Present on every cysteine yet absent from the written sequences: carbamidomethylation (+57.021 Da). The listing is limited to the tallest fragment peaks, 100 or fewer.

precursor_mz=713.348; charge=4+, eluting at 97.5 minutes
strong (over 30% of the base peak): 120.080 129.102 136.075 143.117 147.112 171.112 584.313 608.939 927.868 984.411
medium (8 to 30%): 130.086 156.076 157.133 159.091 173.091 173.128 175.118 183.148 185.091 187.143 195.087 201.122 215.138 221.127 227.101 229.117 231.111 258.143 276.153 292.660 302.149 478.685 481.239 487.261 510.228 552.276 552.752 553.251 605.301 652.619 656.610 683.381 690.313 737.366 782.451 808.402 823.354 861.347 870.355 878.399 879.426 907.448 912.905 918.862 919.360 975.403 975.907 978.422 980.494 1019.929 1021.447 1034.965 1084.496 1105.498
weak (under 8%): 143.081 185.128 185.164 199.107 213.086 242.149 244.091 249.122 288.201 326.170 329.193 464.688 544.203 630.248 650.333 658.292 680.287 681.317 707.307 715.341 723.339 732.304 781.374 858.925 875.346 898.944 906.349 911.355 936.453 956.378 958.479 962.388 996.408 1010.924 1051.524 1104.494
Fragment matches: 175.118 y1 +R, 329.193 y3 +PG, 487.261 y5 +SA, 584.313 y6 +P, 292.660 y6^2+, 683.381 y7 +V, 782.451 y8 +V, 858.925 y16^2+, 907.448 y17^2+ +P, 195.087 b2 +HG, 510.228 b5 +LSD, 823.354 b8 +PSE, 912.905 b17^2+, 978.422 b18^2+ +M, 1034.965 b19^2+ +I, 1084.496 b20^2+ +V, 681.317 y13-17^2+, 898.944 y17-17^2+, 258.143 internal-GLS
Peptide candidates: {"HGLSDPSEITPPIQAQDMIVVPSAPGR plus a potassium ion in place of a proton (+37.956 Da), site not determined": "90%"}
From protein: Myomesin 2 (Myom2, Q14BI5); Protein positions: 591-617; Measured neutral mass: 2849.363 Da

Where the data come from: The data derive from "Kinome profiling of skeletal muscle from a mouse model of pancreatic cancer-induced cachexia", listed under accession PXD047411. Organism: Mus musculus. Sample conditions: strain: C57BL/6J; material: quadriceps muscle; extract: multiplexed kinase inhibitor bead enrichment. The enzyme used for digestion was trypsin. These are HCD spectra acquired on Q Exactive HF.